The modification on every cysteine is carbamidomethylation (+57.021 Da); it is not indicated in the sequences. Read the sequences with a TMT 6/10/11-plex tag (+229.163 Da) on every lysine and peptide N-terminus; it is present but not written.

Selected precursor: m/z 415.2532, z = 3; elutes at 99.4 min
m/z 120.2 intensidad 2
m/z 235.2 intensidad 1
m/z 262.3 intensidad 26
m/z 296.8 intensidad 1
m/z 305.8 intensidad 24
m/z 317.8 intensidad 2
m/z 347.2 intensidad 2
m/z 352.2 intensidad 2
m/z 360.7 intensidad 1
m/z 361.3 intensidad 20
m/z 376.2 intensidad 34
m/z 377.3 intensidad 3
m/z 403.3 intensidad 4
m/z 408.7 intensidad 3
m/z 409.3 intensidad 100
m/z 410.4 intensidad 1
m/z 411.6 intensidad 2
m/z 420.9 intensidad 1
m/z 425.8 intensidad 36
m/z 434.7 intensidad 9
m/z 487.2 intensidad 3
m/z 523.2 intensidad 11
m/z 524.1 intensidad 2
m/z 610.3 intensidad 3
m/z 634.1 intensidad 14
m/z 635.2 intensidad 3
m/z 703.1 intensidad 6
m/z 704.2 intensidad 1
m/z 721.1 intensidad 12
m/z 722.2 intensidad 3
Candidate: FGSSLFK
Confidence: leaning, 75%
Next best: LSGFSFK - doubtful, 10%; FGSLSFK - doubtful, 5%
Observed mass: 1242.738 Da
Annotated peaks, taking the likeliest candidate: immonium F 120.2, y2²⁺ 262.3, b5-H2O²⁺ 352.2, b5²⁺ 361.3, y1 376.2, prec-H2O³⁺ 409.3, b6²⁺ or y6²⁺ 434.7, y2 523.2, y2 isotope 524.1, b5 721.1, b5 isotope 722.2

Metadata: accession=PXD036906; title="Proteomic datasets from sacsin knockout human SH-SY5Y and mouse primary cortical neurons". The origin of the sample is Mus musculus. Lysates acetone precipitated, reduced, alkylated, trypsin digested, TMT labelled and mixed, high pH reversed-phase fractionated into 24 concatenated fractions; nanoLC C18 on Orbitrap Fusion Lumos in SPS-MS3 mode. For digestion, trypsin was used. Fragmentation | CID. Expect fragment mass errors of up to 0.5 m/z.